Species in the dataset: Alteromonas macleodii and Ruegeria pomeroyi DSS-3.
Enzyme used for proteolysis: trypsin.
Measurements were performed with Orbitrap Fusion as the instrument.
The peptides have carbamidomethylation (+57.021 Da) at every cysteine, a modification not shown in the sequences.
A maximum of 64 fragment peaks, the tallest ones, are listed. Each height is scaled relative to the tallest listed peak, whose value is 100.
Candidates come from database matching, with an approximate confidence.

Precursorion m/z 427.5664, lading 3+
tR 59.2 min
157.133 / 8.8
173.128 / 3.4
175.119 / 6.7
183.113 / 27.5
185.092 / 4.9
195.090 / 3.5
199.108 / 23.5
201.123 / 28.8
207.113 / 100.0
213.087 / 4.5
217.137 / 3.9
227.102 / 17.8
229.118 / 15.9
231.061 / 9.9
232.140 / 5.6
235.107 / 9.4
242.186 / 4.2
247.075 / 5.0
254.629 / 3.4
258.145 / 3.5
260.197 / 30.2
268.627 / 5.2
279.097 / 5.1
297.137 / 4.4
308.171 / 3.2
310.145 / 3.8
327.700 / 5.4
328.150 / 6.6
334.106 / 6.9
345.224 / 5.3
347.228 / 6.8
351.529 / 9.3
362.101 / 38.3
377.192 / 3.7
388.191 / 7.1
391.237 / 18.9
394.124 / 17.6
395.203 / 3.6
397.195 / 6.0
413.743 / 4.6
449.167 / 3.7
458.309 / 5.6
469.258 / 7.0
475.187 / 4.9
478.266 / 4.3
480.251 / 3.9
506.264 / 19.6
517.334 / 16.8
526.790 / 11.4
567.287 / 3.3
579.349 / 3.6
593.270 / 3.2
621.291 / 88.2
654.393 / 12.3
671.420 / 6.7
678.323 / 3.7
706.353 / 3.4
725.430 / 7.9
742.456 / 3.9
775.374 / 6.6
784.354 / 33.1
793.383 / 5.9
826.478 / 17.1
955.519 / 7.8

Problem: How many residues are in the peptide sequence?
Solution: It contains 12 residues.

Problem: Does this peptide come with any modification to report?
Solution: No, none.

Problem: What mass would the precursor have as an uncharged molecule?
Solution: Using (m/z − 1.00728) × 3, the mass is 1279.677 Da.

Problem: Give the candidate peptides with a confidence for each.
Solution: {"LDPETAHGLSIK": "secure, 99%"}

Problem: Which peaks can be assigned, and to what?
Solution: y2 +IK at 260.197; y3 +S at 347.228; y5 +GL at 517.334; y6 +H at 654.393; y6^2+ at 327.700; y7 +A at 725.430; y8 +T at 826.478; y8^2+ at 413.743; y9 +E at 955.519; y9^2+ at 478.266; y10^2+ +P at 526.790; y10^3+ at 351.529; b2 +LD at 229.118; y2-H2O at 242.186; y9-H2O^2+ at 469.258; a2 at 201.123; internal GLS at 258.145; internal HGL at 308.171; internal PET at 328.150; internal HGLS at 395.203; internal PETAHG at 593.270
Apparently also in the isolation window: AYDDMLK, 2+, precursor 428.20. Ions: b2 at 235.107; y3 at 391.237; y4 at 506.264; y5 at 621.291; y6 at 784.354